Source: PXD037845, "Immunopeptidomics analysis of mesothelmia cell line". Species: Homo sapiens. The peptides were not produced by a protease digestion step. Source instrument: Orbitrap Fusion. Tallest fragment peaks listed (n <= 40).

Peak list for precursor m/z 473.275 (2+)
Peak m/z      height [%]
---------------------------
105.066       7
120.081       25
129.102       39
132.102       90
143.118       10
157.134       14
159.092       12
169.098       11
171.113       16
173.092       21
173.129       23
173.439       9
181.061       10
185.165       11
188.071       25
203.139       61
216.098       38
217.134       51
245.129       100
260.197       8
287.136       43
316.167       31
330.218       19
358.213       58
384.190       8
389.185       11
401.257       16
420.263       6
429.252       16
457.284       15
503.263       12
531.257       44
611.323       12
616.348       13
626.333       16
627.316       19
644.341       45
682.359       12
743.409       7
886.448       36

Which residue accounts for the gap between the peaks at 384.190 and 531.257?
The difference is 147.067, which corresponds to phenylalanine (F), residue mass 147.068.

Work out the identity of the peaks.
  132.102 y1
  203.139 y2
  216.098 b2
  287.136 b3
  384.190 b4
  531.257 b5
  644.341 b6
  743.409 b7
  626.333 b6-H2O
  627.316 b6-NH3
  503.263 a5
  616.348 a6
  316.167 APF internal
  358.213 PFI internal
  429.252 APFI internal
  457.284 PFIV internal
  120.081 imm(F)

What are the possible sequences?
SQAPFIVAL
Estimated confidence: near certain
Could also be: none found

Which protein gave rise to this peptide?
P3 protein (SLC10A3, P09131), residues 446 to 454.